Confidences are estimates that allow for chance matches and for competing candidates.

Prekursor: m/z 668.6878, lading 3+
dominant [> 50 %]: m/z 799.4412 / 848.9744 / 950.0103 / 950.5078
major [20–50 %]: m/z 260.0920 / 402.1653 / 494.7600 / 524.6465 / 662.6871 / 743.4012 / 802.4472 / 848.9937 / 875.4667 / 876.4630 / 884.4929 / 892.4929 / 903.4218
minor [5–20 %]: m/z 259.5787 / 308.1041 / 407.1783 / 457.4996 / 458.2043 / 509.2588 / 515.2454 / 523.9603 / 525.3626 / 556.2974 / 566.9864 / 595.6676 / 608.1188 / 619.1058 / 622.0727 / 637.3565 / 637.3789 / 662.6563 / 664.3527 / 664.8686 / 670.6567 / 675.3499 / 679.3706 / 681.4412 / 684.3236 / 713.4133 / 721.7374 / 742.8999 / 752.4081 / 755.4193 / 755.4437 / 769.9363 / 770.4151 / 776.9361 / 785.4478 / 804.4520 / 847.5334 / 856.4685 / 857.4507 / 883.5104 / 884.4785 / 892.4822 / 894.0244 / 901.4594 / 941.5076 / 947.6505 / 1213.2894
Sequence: GTNEIMKELIARQIVSDS 0.99
Elemental formula: C84H146N24O30S
Precursor mass error: +2.9 ppm
Intensity explained: 47%
Bond coverage: 9 of 17
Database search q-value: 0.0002
Organism: Mus musculus
Precursor neutral mass: 2003.042 Da
Annotation: 308.1041: y3; 407.1783: y4; 875.4667: y8; 402.1653: b4; 515.2454: b5; 903.4218: b8; 742.8999: b13++; 799.4412: b14++; 848.9744: b15++; 892.4929: b16++; 950.0103: b17++; 857.4507: y8-H2O; 556.2974: b10-H2O++; 941.5076: b17-NH3++; 662.6871: parent-H2O+++; 743.4012: b13++ 13C; 950.5078: b17++ 13C

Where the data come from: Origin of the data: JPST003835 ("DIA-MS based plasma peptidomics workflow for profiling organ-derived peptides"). The sample derives from Mus musculus. The study builds a DIA-MS peptidomics workflow for mouse plasma, using organ-derived peptides to make empirical spectral libraries. Peptide extracts from plasma and eleven organs were acquired by DDA and DIA, used to build libraries, and then applied to plasma DIA data. Sample details: material: liver; extract: endogenous peptide extract. Digestion enzyme: none used. Data acquired on timsTOF HT.